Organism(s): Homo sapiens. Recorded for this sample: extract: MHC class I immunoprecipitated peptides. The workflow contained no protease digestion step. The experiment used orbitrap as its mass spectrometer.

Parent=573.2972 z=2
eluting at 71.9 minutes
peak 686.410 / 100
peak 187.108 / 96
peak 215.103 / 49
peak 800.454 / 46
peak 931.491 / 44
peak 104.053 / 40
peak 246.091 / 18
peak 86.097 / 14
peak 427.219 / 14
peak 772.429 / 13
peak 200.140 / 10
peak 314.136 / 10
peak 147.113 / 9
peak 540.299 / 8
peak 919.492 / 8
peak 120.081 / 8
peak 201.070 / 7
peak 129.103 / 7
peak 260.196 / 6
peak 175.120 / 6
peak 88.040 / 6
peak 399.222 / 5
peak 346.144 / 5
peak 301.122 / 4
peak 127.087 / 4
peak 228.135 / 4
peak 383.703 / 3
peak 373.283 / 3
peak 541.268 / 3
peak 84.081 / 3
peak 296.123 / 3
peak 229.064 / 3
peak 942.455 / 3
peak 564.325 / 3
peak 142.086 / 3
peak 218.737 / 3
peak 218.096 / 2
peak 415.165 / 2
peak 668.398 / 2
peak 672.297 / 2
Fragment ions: y1 147.11 | y2 260.20 | y3 373.28 | y6 686.41 | y7 800.45 | y8 931.49 | b2 215.10 | b3 346.14 | y1-H2O 129.10 | y6-H2O 668.40 | a1 88.04 | a2 187.11 | MN-CO internal 218.10 | MN internal 246.09 | PSE-H2O internal 296.12 | PSE internal 314.14 | PSEI internal 427.22 | imm(K-NH3) 84.08 | imm(L/I) 86.10 | imm(M) 104.05
Candidate: DVMNPSEILK (99%)
Mass error: +0.0 ppm
Share of listed intensity explained: 83%
Cleavages seen: 6 of 9
Neutral mass: 1144.580 Da